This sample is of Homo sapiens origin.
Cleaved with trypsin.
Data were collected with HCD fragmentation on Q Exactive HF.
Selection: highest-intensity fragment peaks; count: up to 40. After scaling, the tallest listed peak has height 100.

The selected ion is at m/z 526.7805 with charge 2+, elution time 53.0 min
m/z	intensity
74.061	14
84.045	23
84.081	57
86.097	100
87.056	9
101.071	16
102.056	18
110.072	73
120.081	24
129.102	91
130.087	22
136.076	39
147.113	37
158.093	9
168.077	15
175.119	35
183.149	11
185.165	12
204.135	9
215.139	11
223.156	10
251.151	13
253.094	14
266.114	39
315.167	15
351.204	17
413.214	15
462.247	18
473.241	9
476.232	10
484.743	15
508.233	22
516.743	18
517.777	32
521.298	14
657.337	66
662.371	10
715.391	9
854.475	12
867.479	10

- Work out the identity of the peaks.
    147.113 y1 +K
  413.214 y3 +HE
  657.337 y5 +PF
  867.479 y7 +PL
  129.102 y1-H2O
  130.087 y1-NH3
  168.077 b2-H2O
  266.114 b3-NH3
  101.071 a1
  158.093 a2
  517.777 prec-H2O 2+
  84.045 immonium E-H2O
  84.081 immonium K-NH3
  86.097 immonium L/I
  102.056 immonium E
  110.072 immonium H
  120.081 immonium F

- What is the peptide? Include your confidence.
  QGPLPFHEK [0.98]

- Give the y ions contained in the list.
  y1, y3, y5 and y7.

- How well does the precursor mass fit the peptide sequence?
  Theoretical m/z = 526.7798, thus error = +1.3 ppm.

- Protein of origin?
  Mitochondrial dicarboxylate carrier (SLC25A10, Q9UBX3), residues 94 to 102.

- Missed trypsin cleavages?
  It has none.